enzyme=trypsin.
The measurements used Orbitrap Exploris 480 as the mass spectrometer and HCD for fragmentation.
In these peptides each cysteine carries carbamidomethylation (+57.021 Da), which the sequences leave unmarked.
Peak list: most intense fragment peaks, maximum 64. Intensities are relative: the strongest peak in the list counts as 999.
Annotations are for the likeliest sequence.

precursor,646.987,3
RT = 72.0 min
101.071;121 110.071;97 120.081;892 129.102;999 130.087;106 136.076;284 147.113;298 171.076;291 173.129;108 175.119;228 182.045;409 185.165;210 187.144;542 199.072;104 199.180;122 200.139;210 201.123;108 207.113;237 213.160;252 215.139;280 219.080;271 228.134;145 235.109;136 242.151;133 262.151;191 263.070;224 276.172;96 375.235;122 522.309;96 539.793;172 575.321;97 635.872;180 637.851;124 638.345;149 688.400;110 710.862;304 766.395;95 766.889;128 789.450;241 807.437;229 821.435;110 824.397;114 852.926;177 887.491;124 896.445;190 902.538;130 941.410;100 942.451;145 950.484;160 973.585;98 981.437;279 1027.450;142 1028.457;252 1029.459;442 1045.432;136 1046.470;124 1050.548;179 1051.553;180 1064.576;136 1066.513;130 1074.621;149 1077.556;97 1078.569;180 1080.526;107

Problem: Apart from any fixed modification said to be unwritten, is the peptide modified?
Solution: Yes, the peptide bears oxidation on M5.

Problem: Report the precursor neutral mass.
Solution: (m/z − 1.00728) × 3 = 1937.939 Da.

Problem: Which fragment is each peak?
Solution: 129.102 y1-H2O, 120.081 immonium F, 147.113 y1, 789.450 y7, 207.113 a2, 896.445 y17++, 635.872 y12++, 852.926 y16++, 1074.621 y10, 235.109 b2, 902.538 y8, 101.071 immonium Q, 824.397 b16-NH3++, 688.400 y6, 130.087 y1-NH3, 973.585 y9, 575.321 y5

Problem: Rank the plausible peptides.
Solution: FSGDM(+15.99)DPVTALTIDKGQK
Estimated confidence: 99%
Other candidates: nothing close

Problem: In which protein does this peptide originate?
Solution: ATP synthase subunit alpha (atpA, A0A6N2U709, Bacteroides intestinalis), residues 424 to 441.

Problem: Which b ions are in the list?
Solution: b2.